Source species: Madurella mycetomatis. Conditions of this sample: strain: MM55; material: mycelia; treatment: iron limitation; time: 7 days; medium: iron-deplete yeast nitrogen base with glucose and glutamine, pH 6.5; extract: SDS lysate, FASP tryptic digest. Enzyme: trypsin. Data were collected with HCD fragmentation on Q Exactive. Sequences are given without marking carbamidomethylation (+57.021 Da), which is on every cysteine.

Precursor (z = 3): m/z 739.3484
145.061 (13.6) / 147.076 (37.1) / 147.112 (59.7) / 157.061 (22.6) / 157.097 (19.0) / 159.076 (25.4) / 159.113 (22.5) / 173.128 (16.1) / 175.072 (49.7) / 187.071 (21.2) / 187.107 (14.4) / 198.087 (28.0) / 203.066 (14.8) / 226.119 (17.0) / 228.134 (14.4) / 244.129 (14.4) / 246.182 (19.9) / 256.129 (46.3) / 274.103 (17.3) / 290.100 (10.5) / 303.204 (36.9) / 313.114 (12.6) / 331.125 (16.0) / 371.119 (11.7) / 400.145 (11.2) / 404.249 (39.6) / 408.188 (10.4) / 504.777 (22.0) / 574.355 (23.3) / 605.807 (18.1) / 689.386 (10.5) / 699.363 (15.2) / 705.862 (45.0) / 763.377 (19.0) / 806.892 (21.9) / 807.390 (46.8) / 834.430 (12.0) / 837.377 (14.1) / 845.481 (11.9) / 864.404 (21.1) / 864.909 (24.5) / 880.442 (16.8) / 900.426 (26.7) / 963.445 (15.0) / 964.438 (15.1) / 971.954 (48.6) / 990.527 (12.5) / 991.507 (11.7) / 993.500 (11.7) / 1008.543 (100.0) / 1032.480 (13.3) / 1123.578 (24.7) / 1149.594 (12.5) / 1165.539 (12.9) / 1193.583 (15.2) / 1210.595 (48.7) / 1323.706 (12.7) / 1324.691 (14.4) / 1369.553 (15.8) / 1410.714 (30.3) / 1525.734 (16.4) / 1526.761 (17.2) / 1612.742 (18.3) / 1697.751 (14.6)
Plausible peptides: {"SSVGSADSDSLSDYRDGLTGVK": 0.99}
Calculated mass: 2215.0240 Da
Error: -0.3 ppm
Intensity explained: 74%
Cleavages seen: 17 of 21
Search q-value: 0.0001
From protein: Developmental regulator flbA (MMYC01_208962, A0A175VRL4)
Location: 374-395
Taxon: Madurella mycetomatis
Observed mass: 2215.023 Da
Order taken from the database: G4-A6, G17-L18
Ion assignments:
145.061 (13.6) (int GS) / 147.076 (37.1) (a(2)) / 147.112 (59.7) (y(1)) / 157.061 (22.6) (b(2)-18) / 157.097 (19.0) (int VG) / 159.076 (25.4) (int SA) / 159.113 (22.5) (int SV-28) / 173.128 (16.1) (unassigned) / 175.072 (49.7) (b(2)) / 187.071 (21.2) (int AD) / 187.107 (14.4) (int SV) / 198.087 (28.0) (unassigned) / 203.066 (14.8) (int DS) / 226.119 (17.0) (int SVG-18) / 228.134 (14.4) (unassigned) / 244.129 (14.4) (int SVG) / 246.182 (19.9) (y(2)) / 256.129 (46.3) (b(3)-18) / 274.103 (17.3) (int SAD) / 290.100 (10.5) (int SDS) / 303.204 (36.9) (y(3)) / 313.114 (12.6) (unassigned) / 331.125 (16.0) (int GSAD) / 371.119 (11.7) (unassigned) / 400.145 (11.2) (unassigned) / 404.249 (39.6) (y(4)) / 408.188 (10.4) (unassigned) / 504.777 (22.0) (y(9)^2) / 574.355 (23.3) (y(6)) / 605.807 (18.1) (y(11)^2) / 689.386 (10.5) (y(7)) / 699.363 (15.2) (unassigned) / 705.862 (45.0) (y(13)^2) / 763.377 (19.0) (y(14)^2) / 806.892 (21.9) (y(15)^2) / 807.390 (46.8) (unassigned) / 834.430 (12.0) (unassigned) / 837.377 (14.1) (unassigned) / 845.481 (11.9) (y(8)) / 864.404 (21.1) (y(16)^2) / 864.909 (24.5) (y(16)^2 iso1) / 880.442 (16.8) (unassigned) / 900.426 (26.7) (unassigned) / 963.445 (15.0) (y(19)-17^2) / 964.438 (15.1) (unassigned) / 971.954 (48.6) (y(19)^2) / 990.527 (12.5) (y(9)-18) / 991.507 (11.7) (y(9)-17) / 993.500 (11.7) (unassigned) / 1008.543 (100.0) (y(9)) / 1032.480 (13.3) (unassigned) / 1123.578 (24.7) (y(10)) / 1149.594 (12.5) (unassigned) / 1165.539 (12.9) (unassigned) / 1193.583 (15.2) (y(11)-17) / 1210.595 (48.7) (y(11)) / 1323.706 (12.7) (y(12)) / 1324.691 (14.4) (unassigned) / 1369.553 (15.8) (unassigned) / 1410.714 (30.3) (y(13)) / 1525.734 (16.4) (y(14)) / 1526.761 (17.2) (unassigned) / 1612.742 (18.3) (unassigned) / 1697.751 (14.6) (unassigned)